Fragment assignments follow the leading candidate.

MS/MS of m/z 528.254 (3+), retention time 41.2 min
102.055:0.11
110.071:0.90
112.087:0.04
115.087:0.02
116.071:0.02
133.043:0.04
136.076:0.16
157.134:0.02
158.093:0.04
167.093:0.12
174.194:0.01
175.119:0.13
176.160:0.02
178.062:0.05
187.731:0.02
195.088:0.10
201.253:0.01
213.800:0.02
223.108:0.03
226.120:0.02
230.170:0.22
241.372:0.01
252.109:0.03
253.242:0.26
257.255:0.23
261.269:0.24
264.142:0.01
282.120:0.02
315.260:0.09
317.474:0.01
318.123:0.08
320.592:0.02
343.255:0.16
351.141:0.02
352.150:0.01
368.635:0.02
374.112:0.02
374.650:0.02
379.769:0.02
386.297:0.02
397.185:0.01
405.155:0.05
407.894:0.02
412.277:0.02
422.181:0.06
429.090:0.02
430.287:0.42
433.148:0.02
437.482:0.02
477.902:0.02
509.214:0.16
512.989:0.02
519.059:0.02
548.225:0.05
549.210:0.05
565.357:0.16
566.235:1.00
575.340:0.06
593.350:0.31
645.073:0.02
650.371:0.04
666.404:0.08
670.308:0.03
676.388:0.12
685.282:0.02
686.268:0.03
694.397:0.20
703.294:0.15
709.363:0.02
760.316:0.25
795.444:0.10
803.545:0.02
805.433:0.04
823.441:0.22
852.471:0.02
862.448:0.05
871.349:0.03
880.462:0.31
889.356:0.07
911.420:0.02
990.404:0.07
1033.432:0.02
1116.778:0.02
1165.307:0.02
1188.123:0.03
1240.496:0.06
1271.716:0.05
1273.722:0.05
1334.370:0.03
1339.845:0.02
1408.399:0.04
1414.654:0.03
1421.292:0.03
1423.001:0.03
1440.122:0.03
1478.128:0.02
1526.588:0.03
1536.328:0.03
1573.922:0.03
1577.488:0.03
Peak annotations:
175.119 → y1 +R
422.181 → y3 +SC(+57.02)
509.214 → y4 +S
566.235 → y5 +G
703.294 → y6 +H
352.150 → y6(2+)
760.316 → y7 +G
889.356 → y8 +E
990.404 → y9 +T
1240.496 → y11 +SY
343.255 → b1 +(+229.16)-I
430.287 → b2 +S
593.350 → b3 +Y
694.397 → b4 +T
823.441 → b5 +E
880.462 → b6 +G
158.093 → y1-NH3
318.123 → y2-NH3
405.155 → y3-NH3
548.225 → y5-H2O
549.210 → y5-NH3
685.282 → y6-H2O
686.268 → y6-NH3
871.349 → y8-H2O
412.277 → b2-H2O
575.340 → b3-H2O
676.388 → b4-H2O
805.433 → b5-H2O
862.448 → b6-H2O
315.260 → a1
565.357 → a3
666.404 → a4
795.444 → a5
852.471 → a6
167.093 → int GH-CO
195.088 → int GH
252.109 → int GHG
282.120 → int HGS
102.055 → imm(E)
110.071 → imm(H)
112.087 → imm(R-NH3)
133.043 → imm(C(cam))
136.076 → imm(Y)
230.170 → tag ion
Best match: (+229.16)-ISYTEGHGSSC(+57.02)R
Assignment confidence: 0.99
Modifications: a TMT 6/10/11-plex tag on the N-terminus and carbamidomethylation on C11
Molecular formula: C62[13C]4H104N19[15N]O23S
Theoretical neutral mass: 1581.7408 Da
Intensity explained: 77%
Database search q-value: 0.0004
Precursor neutral mass: 1581.740 Da
Order taken from the database: S10-C11

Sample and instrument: Taxon: Mytilus galloprovincialis. Conditions of this sample: run type: fraction series; material: gills; mixed conditions: control, solvent control (acetone) and TDCPP 10 µg/L at 7 and 28 days; extract: high pH reversed-phase peptide fraction; fraction: fraction 8. Peptides were generated by digestion with trypsin. Measurements were performed with LTQ Orbitrap Elite as the instrument.